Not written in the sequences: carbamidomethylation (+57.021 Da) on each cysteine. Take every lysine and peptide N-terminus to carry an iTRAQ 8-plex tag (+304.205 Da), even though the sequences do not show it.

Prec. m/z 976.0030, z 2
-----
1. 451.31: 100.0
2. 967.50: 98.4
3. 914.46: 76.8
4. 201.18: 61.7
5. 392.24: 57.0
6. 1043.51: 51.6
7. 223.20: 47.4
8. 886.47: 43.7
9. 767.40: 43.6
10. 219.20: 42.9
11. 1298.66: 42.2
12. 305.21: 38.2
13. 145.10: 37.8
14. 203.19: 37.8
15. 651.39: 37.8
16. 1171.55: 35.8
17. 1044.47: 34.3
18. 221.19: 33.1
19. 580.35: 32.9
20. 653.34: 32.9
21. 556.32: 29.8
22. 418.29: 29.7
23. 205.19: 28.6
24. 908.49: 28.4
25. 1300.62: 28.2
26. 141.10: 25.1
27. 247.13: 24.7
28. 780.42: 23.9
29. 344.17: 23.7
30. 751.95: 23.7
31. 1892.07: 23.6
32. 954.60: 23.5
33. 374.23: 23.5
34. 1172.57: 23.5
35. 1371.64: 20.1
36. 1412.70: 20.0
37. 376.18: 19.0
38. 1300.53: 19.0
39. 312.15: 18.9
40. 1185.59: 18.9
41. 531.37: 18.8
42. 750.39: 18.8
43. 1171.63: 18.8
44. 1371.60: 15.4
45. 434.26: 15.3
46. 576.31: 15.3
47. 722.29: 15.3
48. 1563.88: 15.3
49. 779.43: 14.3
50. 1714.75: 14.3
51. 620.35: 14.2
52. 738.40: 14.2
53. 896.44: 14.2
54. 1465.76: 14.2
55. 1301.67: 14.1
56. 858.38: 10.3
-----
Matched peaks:
| m/z | ion |
|---|---|
| 451.31 | y1 +K |
| 580.35 | y2 +E |
| 651.39 | y3 +A |
| 908.49 | y5 +QE |
| 1298.66 | y8 +NFE |
| 1412.70 | y9 +N |
| 392.24 | b1 +S |
| 767.40 | b4 +FNN |
| 914.46 | b5 +F |
| 1043.51 | b6 +E |
| 1171.55 | b7 +Q |
| 1300.62 | b8 +E |
| 1371.64 | b9 +A |
| 896.44 | b5-18 |
| 886.47 | a5 |
| 967.50 | prec-17^2 |
Best candidate: SFNNFEQEAEK (99%)
Modifications: only the fixed ones | Backbone bonds with an ion: 10 of 10 | Protein's organism: Arachis hypogaea | Observed mass: 1949.991 Da | Specificity: one end was not made by the enzyme

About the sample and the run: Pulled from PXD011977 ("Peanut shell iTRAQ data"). The specimen is from Arachis hypogaea. Sample conditions: run type: fraction series; material: shell; extract: high-pH reversed-phase peptide fraction; itraq channels: mixed treatment conditions. The proteins were cleaved with trypsin. Data acquired on TripleTOF 5600.